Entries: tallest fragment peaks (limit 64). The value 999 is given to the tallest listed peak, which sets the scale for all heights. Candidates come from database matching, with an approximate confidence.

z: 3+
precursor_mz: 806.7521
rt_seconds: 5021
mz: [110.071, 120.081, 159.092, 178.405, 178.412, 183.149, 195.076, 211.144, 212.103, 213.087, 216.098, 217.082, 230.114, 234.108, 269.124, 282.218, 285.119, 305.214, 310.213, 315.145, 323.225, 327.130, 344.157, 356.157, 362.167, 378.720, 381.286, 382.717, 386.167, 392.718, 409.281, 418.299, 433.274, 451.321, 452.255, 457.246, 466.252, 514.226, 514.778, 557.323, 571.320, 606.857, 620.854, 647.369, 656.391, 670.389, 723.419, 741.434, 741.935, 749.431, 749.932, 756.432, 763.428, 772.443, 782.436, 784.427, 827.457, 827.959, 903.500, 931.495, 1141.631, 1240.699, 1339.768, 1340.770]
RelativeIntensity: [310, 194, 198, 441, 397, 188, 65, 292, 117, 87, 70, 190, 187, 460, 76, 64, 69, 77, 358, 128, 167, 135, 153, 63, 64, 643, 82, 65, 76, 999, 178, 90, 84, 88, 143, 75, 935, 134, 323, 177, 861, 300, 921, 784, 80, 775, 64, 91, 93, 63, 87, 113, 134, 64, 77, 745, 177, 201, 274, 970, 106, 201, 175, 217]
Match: (tmtpro)-LNDHFPLVVWQTGSGTQTN
Certainty: 99%
Other possibilities: none
Modified residues: a TMTpro tag on the N-terminus | Molecular formula: C102[13C]7H165N27[15N]2O33 | Calculated monoisotopic mass: 2417.2300 Da | Precursor error: +1.8 ppm | Matched intensity: 76% | Bonds covered: 12 of 18 | Source protein: Fumarate hydratase, mitochondrial (FH, P07954) | Location: 132-150 | Precursor neutral mass: 2417.234 Da | Peptide ends: one end was not made by the enzyme | Stretches of unproven order: N2-D3, T12-T16, T18-N19
Peaks accounted for: 392.72 [b4++] | 931.50 [b5+] | 466.25 [b5++] | 620.85 [b8++] | 571.32 [b7++] | 647.37 [b3+] | 670.39 [b9++] | 784.43 [b4+] | 234.11 [y2+] | 310.21 [PLV internal] | 514.78 [b6++] | 110.07 [immonium H] | 211.14 [PL internal] | 903.50 [a5+] | 1340.77 [b9+ iso1] | 1240.70 [b8+] | 827.96 [b11++ iso1] | 159.09 [immonium W] | 120.08 [immonium F] | 217.08 [y2-NH3+] | 183.15 [PL-CO internal] | 230.11 [QT internal] | 409.28 [PLVV internal] | 827.46 [b11++] | 1339.77 [b9+] | 344.16 [y3-H2O+] | 763.43 [b10++] | 315.15 [WQ internal] | 212.10 [QT-H2O internal] | 756.43 [a4+] | 1141.63 [b7+] | 418.30 [b1+] | 305.21 [whole tag] | 457.25 [b5-H2O++] | 216.10 [y2-H2O+] | 723.42 [PLVVWQ internal] | 362.17 [y3+]

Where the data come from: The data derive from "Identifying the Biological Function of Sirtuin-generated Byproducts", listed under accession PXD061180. Species of origin: Homo sapiens. Enzyme used for proteolysis: trypsin. Spectra from Orbitrap Fusion Lumos, fragmentation method HCD.